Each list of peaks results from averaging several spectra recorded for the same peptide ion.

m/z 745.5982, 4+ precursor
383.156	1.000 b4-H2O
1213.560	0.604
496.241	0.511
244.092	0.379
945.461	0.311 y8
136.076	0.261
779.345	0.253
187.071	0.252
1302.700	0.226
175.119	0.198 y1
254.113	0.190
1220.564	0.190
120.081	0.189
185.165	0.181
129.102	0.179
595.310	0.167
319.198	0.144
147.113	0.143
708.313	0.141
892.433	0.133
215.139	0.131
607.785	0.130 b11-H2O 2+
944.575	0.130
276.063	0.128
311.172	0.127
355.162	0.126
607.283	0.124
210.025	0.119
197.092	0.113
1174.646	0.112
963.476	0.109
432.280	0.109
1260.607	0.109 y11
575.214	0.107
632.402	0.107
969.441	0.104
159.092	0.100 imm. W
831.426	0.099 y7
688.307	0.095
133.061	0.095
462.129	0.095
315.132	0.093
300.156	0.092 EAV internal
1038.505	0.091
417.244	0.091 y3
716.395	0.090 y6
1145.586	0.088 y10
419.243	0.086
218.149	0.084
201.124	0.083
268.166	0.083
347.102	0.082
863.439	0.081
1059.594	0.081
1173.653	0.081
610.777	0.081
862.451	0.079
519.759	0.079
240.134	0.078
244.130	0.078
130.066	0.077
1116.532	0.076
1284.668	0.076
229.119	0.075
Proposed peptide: EAEAKELAGWM(ox)C(cam)DVLDSINDEAVIER [medium]; or EAEAKELAGW(ox)MC(cam)DVLDSINDEAVIER [very low]
Species: Escherichia coli

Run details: Taxonomy: Escherichia coli. Fragmentation by HCD.